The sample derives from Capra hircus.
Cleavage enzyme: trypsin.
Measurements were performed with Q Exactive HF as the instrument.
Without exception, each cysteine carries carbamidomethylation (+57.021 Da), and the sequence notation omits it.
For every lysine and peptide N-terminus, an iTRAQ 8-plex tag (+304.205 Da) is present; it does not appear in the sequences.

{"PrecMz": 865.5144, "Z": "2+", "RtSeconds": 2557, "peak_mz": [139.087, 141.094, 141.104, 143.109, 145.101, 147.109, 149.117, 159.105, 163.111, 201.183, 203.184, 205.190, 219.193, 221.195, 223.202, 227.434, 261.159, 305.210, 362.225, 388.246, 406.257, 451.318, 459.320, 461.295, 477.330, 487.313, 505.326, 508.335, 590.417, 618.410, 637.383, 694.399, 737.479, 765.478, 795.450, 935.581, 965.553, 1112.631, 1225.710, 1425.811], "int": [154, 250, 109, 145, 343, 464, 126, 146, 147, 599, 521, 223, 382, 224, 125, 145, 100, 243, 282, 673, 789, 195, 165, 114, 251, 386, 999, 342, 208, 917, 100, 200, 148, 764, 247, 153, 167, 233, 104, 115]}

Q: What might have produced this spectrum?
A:
1) TVIFVATGEGK	99%

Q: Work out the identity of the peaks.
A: int. IF at 261.159 | tag ion at 305.210 | b1 at 406.257 | y1 at 451.318 | a2 at 477.330 | b2-H2O at 487.313 | b2 at 505.326 | y2 at 508.335 | a3 at 590.417 | b3 at 618.410 | y3 at 637.383 | y4 at 694.399 | a4 at 737.479 | b4 at 765.478 | y5 at 795.450 | b6 at 935.581 | y7 at 965.553 | y8 at 1112.631 | y9 at 1225.710

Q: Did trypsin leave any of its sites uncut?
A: Zero missed sites.

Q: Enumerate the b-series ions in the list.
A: b1, b2, b3, b4 and b6.